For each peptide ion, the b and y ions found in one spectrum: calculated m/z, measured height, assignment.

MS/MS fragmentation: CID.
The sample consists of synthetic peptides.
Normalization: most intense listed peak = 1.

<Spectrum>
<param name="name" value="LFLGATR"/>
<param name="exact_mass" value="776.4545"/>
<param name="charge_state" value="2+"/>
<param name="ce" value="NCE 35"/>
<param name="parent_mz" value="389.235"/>
<data>
  <Peak mz="259.158" intensity="0.020" ann="y5^2"/>
  <Peak mz="261.160" intensity="0.560" ann="b2"/>
  <Peak mz="276.167" intensity="0.010" ann="y2"/>
  <Peak mz="347.204" intensity="0.030" ann="y3"/>
  <Peak mz="374.244" intensity="0.170" ann="b3"/>
  <Peak mz="404.225" intensity="0.320" ann="y4"/>
  <Peak mz="431.265" intensity="0.020" ann="b4"/>
  <Peak mz="517.309" intensity="1.000" ann="y5"/>
  <Peak mz="664.378" intensity="0.030" ann="y6"/>
</data>
</Spectrum>

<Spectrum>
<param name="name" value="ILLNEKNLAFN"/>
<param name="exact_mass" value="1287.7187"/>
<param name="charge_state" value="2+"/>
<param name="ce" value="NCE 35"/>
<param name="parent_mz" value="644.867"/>
<data>
  <Peak mz="227.175" intensity="0.155" ann="b2"/>
  <Peak mz="280.129" intensity="0.330" ann="y2"/>
  <Peak mz="340.259" intensity="0.124" ann="b3"/>
  <Peak mz="351.166" intensity="0.093" ann="y3"/>
  <Peak mz="413.245" intensity="0.021" ann="b7^2"/>
  <Peak mz="418.219" intensity="0.021" ann="y7^2"/>
  <Peak mz="454.302" intensity="0.052" ann="b4"/>
  <Peak mz="464.250" intensity="0.031" ann="y4"/>
  <Peak mz="469.787" intensity="0.124" ann="b8^2"/>
  <Peak mz="475.241" intensity="0.010" ann="y8^2"/>
  <Peak mz="505.306" intensity="0.103" ann="b9^2"/>
  <Peak mz="531.783" intensity="0.289" ann="y9^2"/>
  <Peak mz="578.293" intensity="0.134" ann="y5"/>
  <Peak mz="578.840" intensity="0.423" ann="b10^2"/>
  <Peak mz="583.345" intensity="0.175" ann="b5"/>
  <Peak mz="588.325" intensity="0.124" ann="y10^2"/>
  <Peak mz="706.388" intensity="0.155" ann="y6"/>
  <Peak mz="711.440" intensity="0.041" ann="b6"/>
  <Peak mz="825.483" intensity="0.062" ann="b7"/>
  <Peak mz="835.431" intensity="0.103" ann="y7"/>
  <Peak mz="938.567" intensity="0.361" ann="b8"/>
  <Peak mz="949.474" intensity="0.247" ann="y8"/>
  <Peak mz="1009.604" intensity="1.000" ann="b9"/>
  <Peak mz="1062.558" intensity="0.309" ann="y9"/>
  <Peak mz="1156.672" intensity="0.247" ann="b10"/>
  <Peak mz="1175.642" intensity="0.010" ann="y10"/>
</data>
</Spectrum>

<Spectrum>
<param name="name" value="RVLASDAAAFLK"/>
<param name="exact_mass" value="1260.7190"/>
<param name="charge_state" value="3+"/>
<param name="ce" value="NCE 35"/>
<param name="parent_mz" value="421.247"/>
<data>
  <Peak mz="128.592" intensity="0.060" ann="b2^2"/>
  <Peak mz="130.602" intensity="0.010" ann="y2^2"/>
  <Peak mz="147.113" intensity="0.150" ann="y1"/>
  <Peak mz="185.134" intensity="0.050" ann="b3^2"/>
  <Peak mz="204.136" intensity="0.010" ann="y3^2"/>
  <Peak mz="220.653" intensity="0.060" ann="b4^2"/>
  <Peak mz="239.655" intensity="0.050" ann="y4^2"/>
  <Peak mz="256.177" intensity="0.030" ann="b2"/>
  <Peak mz="260.197" intensity="0.060" ann="y2"/>
  <Peak mz="264.169" intensity="0.080" ann="b5^2"/>
  <Peak mz="275.173" intensity="0.120" ann="y5^2"/>
  <Peak mz="310.692" intensity="0.230" ann="y6^2"/>
  <Peak mz="321.682" intensity="0.250" ann="b6^2"/>
  <Peak mz="357.201" intensity="0.690" ann="b7^2"/>
  <Peak mz="368.205" intensity="0.230" ann="y7^2"/>
  <Peak mz="369.261" intensity="0.310" ann="b3"/>
  <Peak mz="392.719" intensity="0.870" ann="b8^2"/>
  <Peak mz="407.265" intensity="0.350" ann="y3"/>
  <Peak mz="411.721" intensity="0.270" ann="y8^2"/>
  <Peak mz="428.238" intensity="0.100" ann="b9^2"/>
  <Peak mz="440.298" intensity="0.260" ann="b4"/>
  <Peak mz="447.240" intensity="0.010" ann="y9^2"/>
  <Peak mz="478.302" intensity="0.970" ann="y4"/>
  <Peak mz="501.772" intensity="0.110" ann="b10^2"/>
  <Peak mz="503.782" intensity="0.030" ann="y10^2"/>
  <Peak mz="527.330" intensity="0.190" ann="b5"/>
  <Peak mz="549.340" intensity="1.000" ann="y5"/>
  <Peak mz="553.316" intensity="0.060" ann="y11^2"/>
  <Peak mz="558.314" intensity="0.460" ann="b11^2"/>
  <Peak mz="620.377" intensity="0.320" ann="y6"/>
  <Peak mz="642.357" intensity="0.350" ann="b6"/>
  <Peak mz="713.394" intensity="0.140" ann="b7"/>
  <Peak mz="735.404" intensity="0.060" ann="y7"/>
  <Peak mz="784.431" intensity="0.020" ann="b8"/>
</data>
</Spectrum>

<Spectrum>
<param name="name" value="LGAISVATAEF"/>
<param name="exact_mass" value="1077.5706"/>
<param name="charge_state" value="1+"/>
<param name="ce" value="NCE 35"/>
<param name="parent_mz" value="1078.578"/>
<data>
  <Peak mz="467.214" intensity="0.049" ann="y4"/>
  <Peak mz="538.251" intensity="0.062" ann="y5"/>
  <Peak mz="541.334" intensity="0.222" ann="b6"/>
  <Peak mz="612.372" intensity="0.161" ann="b7"/>
  <Peak mz="637.319" intensity="0.086" ann="y6"/>
  <Peak mz="713.419" intensity="0.136" ann="b8"/>
  <Peak mz="724.351" intensity="0.123" ann="y7"/>
  <Peak mz="784.456" intensity="0.506" ann="b9"/>
  <Peak mz="837.435" intensity="0.062" ann="y8"/>
  <Peak mz="908.472" intensity="0.025" ann="y9"/>
  <Peak mz="913.499" intensity="1.000" ann="b10"/>
</data>
</Spectrum>